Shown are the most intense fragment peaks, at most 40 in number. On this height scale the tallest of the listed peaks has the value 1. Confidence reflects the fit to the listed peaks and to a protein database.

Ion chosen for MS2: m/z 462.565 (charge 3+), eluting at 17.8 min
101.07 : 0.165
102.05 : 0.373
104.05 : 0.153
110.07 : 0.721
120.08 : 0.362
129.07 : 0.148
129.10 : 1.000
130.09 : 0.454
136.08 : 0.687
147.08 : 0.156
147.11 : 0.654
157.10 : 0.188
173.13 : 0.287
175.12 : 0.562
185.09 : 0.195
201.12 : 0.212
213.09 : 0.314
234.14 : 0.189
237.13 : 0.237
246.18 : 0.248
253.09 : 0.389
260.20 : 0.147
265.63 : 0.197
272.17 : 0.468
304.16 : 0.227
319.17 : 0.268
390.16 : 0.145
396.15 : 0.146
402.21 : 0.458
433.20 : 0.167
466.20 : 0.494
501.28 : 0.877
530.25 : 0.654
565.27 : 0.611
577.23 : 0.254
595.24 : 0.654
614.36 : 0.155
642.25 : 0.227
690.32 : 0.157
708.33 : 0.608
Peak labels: 175.12 is y1, 319.17 is y3, 466.20 is y4, 565.27 is y5, 396.15 is b3, 595.24 is b5, 708.33 is b6, 501.28 is y5-CH4SO, 614.36 is y6-CH4SO, 577.23 is b5-H2O, 690.32 is b6-H2O, 402.21 is b7-H2O++, 102.05 is a1, 101.07 is imm. Q, 104.05 is imm. M, 110.07 is imm. H
ID: EEHAQIIVM(ox)GSR
Estimated probability: 99%
Modified residues: oxidation on M9
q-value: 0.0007
Precursor neutral mass: 1384.673 Da
Order taken from the database: E1-H3, A4-Q5, G10-S11

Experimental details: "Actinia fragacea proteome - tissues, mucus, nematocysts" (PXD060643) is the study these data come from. Derived from Actinia fragacea. Protease used: trypsin. Instrument: Q Exactive HF, HCD.